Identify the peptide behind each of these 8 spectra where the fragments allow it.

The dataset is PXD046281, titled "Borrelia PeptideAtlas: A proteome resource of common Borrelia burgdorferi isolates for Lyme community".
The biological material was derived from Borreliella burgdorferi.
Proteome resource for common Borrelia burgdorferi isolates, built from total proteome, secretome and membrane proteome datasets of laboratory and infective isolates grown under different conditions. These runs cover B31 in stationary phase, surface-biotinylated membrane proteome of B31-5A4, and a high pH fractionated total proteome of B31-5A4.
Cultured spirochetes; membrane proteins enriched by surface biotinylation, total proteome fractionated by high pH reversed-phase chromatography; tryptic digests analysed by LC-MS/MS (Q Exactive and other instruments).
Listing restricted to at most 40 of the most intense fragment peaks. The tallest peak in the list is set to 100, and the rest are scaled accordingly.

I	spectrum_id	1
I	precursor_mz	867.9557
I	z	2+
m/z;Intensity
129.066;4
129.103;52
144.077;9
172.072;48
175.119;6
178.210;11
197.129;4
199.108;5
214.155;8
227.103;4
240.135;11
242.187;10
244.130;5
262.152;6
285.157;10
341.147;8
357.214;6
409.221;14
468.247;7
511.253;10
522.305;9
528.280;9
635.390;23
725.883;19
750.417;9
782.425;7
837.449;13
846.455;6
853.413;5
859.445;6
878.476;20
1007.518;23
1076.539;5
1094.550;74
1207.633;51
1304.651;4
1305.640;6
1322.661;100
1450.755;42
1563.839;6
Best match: [Acetyl]-Q[Deamidated]IKDLSEQDIIFSR [tentative]; [Acetyl]-QIKDLSEQDIIFSR isolated at M+1 [speculative]
Precursor neutral mass: 1733.897 Da
What each peak is, assuming the first:
  175.119 y(1)
  242.187 int IK
  244.130 int KD
  262.152 y(2)
  357.214 int IKD
  409.221 y(3)
  522.305 y(4)
  635.390 y(5)
  725.883 y(12)++
  750.417 y(6)
  782.425 y(13)++
  859.445 p-NH3++
  878.476 y(7)
  1007.518 y(8)
  1076.539 y(9)-H2O
  1094.550 y(9)
  1207.633 y(10)
  1304.651 y(11)-H2O
  1305.640 y(11)-NH3
  1322.661 y(11)
  1450.755 y(12)
  1563.839 y(13)

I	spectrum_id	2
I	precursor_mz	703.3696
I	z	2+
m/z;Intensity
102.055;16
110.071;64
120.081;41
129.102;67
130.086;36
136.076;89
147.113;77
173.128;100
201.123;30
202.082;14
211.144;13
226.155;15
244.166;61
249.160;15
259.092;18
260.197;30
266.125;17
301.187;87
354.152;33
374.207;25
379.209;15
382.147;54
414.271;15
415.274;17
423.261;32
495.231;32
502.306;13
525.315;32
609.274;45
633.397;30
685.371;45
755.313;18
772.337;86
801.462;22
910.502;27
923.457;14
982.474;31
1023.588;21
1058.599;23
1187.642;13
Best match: [Acetyl]-SN[Deamidated]HINYPIYIK isolated at M+1 [good]
Matched intensity: 45% | Precursor neutral mass: 1404.725 Da (M+1 peak)
What each peak is:
  102.055 a(1)
  110.071 imm(H)
  129.102 y(1)-H2O
  130.086 y(1)-NH3
  136.076 imm(Y)
  147.113 y(1)
  211.144 int PI
  260.197 y(2)
  374.207 int YPI
  423.261 y(3)
  633.397 y(5)
  772.337 b(6)
  910.502 y(7)
  982.474 b(8)
  1023.588 y(8)

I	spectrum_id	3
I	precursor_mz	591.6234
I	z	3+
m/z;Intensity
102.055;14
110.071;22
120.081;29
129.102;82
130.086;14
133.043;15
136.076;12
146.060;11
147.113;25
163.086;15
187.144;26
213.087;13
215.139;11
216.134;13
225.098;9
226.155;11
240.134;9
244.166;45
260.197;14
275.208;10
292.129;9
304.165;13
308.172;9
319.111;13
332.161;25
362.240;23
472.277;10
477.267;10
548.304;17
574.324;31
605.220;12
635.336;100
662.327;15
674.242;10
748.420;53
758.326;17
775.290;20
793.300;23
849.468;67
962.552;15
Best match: none found
Precursor neutral mass: 1771.848 Da

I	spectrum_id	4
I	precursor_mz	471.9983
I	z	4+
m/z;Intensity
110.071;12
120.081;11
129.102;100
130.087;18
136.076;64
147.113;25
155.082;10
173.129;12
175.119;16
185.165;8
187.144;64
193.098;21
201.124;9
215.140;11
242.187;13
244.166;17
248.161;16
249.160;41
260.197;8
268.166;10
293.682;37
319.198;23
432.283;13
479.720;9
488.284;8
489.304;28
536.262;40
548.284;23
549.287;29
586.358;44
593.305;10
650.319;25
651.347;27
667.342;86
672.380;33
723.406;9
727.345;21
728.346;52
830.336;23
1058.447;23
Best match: IKSITHEM[Oxidation]DLDPGLATK [firm]
Matched intensity: 38% | Precursor neutral mass: 1883.964 Da
What each peak is:
  110.071 imm(H)
  129.102 y(1)-H2O
  130.087 y(1)-NH3
  147.113 y(1)
  242.187 b(2)
  248.161 y(2)
  268.166 int PGL
  293.682 y(6)++
  319.198 y(3)
  432.283 y(4)
  489.304 y(5)
  536.262 b(9)++
  586.358 y(6)
  650.319 b(11)++

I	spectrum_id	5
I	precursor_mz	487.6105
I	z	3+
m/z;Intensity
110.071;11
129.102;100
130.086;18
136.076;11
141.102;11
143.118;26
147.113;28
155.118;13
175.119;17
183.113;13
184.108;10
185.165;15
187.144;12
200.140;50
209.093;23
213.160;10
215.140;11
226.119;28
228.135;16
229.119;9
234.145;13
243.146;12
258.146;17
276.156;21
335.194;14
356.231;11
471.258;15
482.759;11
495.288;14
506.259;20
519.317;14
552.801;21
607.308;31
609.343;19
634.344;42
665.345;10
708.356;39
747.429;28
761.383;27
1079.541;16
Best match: NKIN[Deamidated]NKLDALTSK isolated at M+1 [fair]; NKINN[Deamidated]KLDALTSK isolated at M+1 [speculative]
Precursor neutral mass: 1459.810 Da (M+1 peak)
What each peak is, assuming the first:
  129.102 y(1)-H2O
  130.086 y(1)-NH3
  147.113 y(1)
  226.119 b(2)-NH3
  234.145 y(2)
  243.146 b(2)
  335.194 y(3)
  356.231 b(3)
  471.258 b(4)
  495.288 y(9)++
  519.317 y(5)
  552.801 y(10)++
  609.343 y(11)++
  634.344 y(6)
  747.429 y(7)

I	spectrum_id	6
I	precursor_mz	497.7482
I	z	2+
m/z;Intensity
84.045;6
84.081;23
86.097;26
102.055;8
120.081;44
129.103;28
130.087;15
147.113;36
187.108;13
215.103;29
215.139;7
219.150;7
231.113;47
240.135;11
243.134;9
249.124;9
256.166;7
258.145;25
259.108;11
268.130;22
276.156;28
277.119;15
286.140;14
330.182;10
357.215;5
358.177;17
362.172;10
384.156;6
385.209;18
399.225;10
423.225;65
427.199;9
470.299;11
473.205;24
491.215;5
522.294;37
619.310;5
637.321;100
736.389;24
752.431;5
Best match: [Glu->pyro-Glu]-EFVDVFEK [firm]
Matched intensity: 79% | Precursor neutral mass: 993.482 Da
What each peak is:
  84.045 a(1)
  84.081 imm(K-NH3)
  102.055 imm(E)
  120.081 imm(F)
  129.103 y(1)-H2O
  130.087 y(1)-NH3
  147.113 y(1)
  187.108 int VD-CO
  215.103 int VD
  231.113 a(2)
  249.124 int FE-CO
  258.145 y(2)-H2O
  259.108 b(2)
  276.156 y(2)
  277.119 int FE
  330.182 a(3)
  358.177 b(3)
  362.172 int FVD
  423.225 y(3)
  473.205 b(4)
  491.215 int DVFE
  522.294 y(4)
  619.310 y(5)-H2O
  637.321 y(5)
  736.389 y(6)

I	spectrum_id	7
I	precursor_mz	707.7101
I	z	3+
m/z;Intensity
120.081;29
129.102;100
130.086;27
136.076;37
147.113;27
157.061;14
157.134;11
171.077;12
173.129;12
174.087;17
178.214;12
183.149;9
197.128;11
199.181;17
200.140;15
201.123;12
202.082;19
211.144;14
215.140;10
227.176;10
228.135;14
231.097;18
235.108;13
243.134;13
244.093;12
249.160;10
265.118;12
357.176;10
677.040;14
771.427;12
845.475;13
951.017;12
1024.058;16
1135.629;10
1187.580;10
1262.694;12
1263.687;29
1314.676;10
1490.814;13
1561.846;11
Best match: no confident match
Precursor neutral mass: 2120.108 Da

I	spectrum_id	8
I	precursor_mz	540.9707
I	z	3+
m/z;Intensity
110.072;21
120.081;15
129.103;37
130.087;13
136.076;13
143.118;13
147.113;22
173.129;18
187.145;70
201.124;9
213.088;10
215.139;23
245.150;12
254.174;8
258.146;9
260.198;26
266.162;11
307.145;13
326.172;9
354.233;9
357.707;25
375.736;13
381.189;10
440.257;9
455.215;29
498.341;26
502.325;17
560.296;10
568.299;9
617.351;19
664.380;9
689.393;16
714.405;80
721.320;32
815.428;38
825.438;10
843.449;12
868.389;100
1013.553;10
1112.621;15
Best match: [Acetyl]-SIHKVGIEPDLEIK isolated at M+1 [firm]
Matched intensity: 47% | Precursor neutral mass: 1619.890 Da (M+1 peak)
What each peak is:
  110.072 imm(H)
  129.103 y(1)-H2O
  130.087 y(1)-NH3
  147.113 y(1)
  215.139 a(2)
  260.198 y(2)
  326.172 int PDL
  357.707 y(6)++
  455.215 int IEPD
  502.325 y(4)
  568.299 int PDLEI
  617.351 y(5)
  664.380 b(6)
  689.393 y(12)++
  714.405 y(6)
  825.438 y(7)-H2O
  843.449 y(7)
  1013.553 y(9)
  1112.621 y(10)